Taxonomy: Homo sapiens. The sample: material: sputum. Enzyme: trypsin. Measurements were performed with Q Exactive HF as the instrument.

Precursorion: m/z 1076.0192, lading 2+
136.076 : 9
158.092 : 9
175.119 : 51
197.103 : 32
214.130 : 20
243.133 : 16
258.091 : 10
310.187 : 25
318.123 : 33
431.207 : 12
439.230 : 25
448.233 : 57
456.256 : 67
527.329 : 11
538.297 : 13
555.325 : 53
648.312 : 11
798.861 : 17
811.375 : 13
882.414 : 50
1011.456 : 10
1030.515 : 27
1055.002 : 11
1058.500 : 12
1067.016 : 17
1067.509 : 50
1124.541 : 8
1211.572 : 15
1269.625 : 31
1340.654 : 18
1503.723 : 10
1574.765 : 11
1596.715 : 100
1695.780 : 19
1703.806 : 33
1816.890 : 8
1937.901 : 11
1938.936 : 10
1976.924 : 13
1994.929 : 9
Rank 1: GRLEVPC[+57.0215]QSLEAYAELC[+57.0215]R (prob. 99%)
Molecular formula: C90H147N27O30S2
Explained intensity: 93%
Cleavages seen: 13 of 17
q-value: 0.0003
Protein: Mucin-5B (MUC5B, Q9HC84)
Organism: Homo sapiens
Order not shown by the fragments: G1-R2, L3-E4, P6-Q8
Peak assignments: 175.119: y_1 | 448.233: y_3 | 648.312: y_5 | 811.375: y_6 | 882.414: y_7 | 1011.456: y_8 | 1124.541: y_9 | 1211.572: y_10 | 1596.715: y_13 | 798.861: y_13++ | 1695.780: y_14 | 1937.901: y_16 | 214.130: b_2 | 456.256: b_4 | 555.325: b_5 | 1269.625: b_11 | 1340.654: b_12 | 1503.723: b_13 | 1574.765: b_14 | 1703.806: b_15 | 1816.890: b_16 | 1976.924: b_17 | 158.092: y_1-NH3 | 318.123: y_2-NH3 | 431.207: y_3-NH3 | 197.103: b_2-NH3 | 310.187: b_3-NH3 | 439.230: b_4-NH3 | 538.297: b_5-NH3 | 527.329: a_5 | 1067.016: precursor-H2O++ | 1067.509: precursor-NH3++ | 243.133: internal LE | 258.091: internal PC[+57.0215] | 136.076: imm(Y)